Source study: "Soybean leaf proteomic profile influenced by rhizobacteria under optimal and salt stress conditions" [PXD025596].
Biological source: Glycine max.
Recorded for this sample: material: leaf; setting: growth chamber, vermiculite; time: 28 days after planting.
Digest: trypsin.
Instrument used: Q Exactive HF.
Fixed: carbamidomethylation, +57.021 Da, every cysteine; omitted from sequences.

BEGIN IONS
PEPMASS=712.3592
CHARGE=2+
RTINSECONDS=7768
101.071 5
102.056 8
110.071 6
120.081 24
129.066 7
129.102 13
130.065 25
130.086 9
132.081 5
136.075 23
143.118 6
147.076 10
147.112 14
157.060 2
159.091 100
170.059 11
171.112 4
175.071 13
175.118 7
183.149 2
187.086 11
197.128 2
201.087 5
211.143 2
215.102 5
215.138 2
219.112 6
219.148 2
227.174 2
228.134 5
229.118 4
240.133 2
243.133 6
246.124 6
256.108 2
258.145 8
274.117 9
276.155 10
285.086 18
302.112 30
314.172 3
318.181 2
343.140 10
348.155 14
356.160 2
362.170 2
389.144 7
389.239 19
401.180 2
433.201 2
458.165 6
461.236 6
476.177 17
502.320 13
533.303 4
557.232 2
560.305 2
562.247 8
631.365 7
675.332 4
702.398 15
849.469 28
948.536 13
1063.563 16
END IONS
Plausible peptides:
* SSWDVFAEILEK, 0.99
PTMs: none; Formula: C66H98N14O21; Monoisotopic mass: 1422.7031 Da; Precursor error: +0.5 ppm; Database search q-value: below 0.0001; Measured neutral mass: 1422.704 Da
Assigned peaks: W immonium (159.091), internal WD (302.112), y7 (849.469), F immonium (120.081), y3 (389.239), b4 (476.177), y9 (1063.563), y6 (702.398), y1 (147.112), internal FAE (348.155), y1-H2O (129.102), b2 (175.071), y8 (948.536), y4 (502.320), y2 (276.155), b3-H2O (343.140), a2 (147.076), internal SW (274.117), y1-NH3 (130.086), y2-H2O (258.145), E immonium (102.056), y5 (631.365), internal SWD (389.144), b4-H2O (458.165), internal EI (243.133), internal FAEI (461.236), internal FA (219.112), internal SW-CO (246.124), internal AE (201.087), internal DV (215.102), internal AEI (314.172), internal EI-CO (215.138), internal WDV (401.180), b2-H2O (157.060), internal IL (227.174), b5-H2O (557.232), internal DVF (362.170), internal SW-H2O (256.108), internal VFA (318.181)